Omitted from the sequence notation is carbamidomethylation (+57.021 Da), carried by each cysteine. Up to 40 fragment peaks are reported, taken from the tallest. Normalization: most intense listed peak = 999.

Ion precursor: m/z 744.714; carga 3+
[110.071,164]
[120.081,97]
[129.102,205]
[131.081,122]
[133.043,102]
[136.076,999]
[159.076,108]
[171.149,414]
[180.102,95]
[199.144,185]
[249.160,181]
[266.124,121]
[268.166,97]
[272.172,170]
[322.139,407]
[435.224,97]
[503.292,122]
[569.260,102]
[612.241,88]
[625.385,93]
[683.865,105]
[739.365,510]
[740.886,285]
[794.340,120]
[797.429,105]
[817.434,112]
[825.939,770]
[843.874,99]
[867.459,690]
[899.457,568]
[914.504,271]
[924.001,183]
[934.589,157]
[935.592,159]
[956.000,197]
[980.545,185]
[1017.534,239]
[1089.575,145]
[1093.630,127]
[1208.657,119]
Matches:
1. SAYLM(+15.99)GLNSADLLKGLCHPR [99%]
Modified residues: oxidation on M5
Explained intensity: 68%
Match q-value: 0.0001
Observed mass: 2231.120 Da
Marked peaks: {"272.17": "y2+", "569.26": "y4+", "739.37": "y6+", "867.46": "y7+", "980.55": "y8+", "1093.63": "y9+", "1208.66": "y10+", "683.87": "y12++", "740.89": "y13++", "797.43": "y14++", "825.94": "y15++", "899.46": "y16++", "956.00": "y17++", "159.08": "b2+", "322.14": "b3+", "435.22": "b4+", "817.43": "y15-NH3++", "924.00": "y17-CH4SO++", "131.08": "a2+", "110.07": "immonium H", "133.04": "immonium C(cam)", "136.08": "immonium Y"}

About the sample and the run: Source organism: Homo sapiens. The sample: material: right atrium biopsy; clinical group: mitral valve regurgitation; fraction: 6. Digest: trypsin. The mass spectrometer used was Q Exactive, with HCD as the fragmentation method.